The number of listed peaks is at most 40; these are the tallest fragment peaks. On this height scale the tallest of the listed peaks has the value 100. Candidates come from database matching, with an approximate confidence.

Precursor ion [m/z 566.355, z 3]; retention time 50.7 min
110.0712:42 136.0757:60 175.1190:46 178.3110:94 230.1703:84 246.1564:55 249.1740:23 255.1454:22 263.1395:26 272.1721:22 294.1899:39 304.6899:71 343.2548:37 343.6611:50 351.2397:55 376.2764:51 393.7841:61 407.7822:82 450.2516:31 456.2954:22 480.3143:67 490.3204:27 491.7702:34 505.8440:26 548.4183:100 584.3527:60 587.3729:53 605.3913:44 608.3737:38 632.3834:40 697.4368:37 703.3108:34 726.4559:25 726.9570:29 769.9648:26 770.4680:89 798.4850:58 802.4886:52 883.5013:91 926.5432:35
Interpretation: [TMT6plex]-NK[TMT6plex]IPVAQLEAR, 99%
Monoisotopic mass: 1696.0401 Da
Backbone bonds with an ion: 6 of 10
Neutral mass: 1696.043 Da
Order not fixed by the main ion series: N1-K2, P4-V5, A6-Q7, L8-E9
Peak identities:
175.1190,y1
230.1703,tag ion
246.1564,y2
351.2397,b2²⁺
407.7822,b3²⁺
505.8440,b5²⁺
605.3913,b7²⁺
726.4559,b9²⁺
726.9570,b9²⁺ 13C
883.5013,y8

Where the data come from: The origin of the sample is Arabidopsis thaliana. Seedlings lysed in urea/SDS buffer, FASP digestion, TMT6 labelling, offline pre-fractionation on Ultimate 3000, nano-LC-MS/MS on Orbitrap Fusion Lumos with EASY-nLC; Proteome Discoverer 2.1 and Scaffold Q+. Sample details: strain: Col-4; material: seedlings; genotype: wild type; medium: half-strength Murashige and Skoog, 1% sucrose, agar; fraction: 5. The peptides result from digestion with trypsin. The spectra come from Orbitrap Fusion Lumos, and fragmentation was by HCD.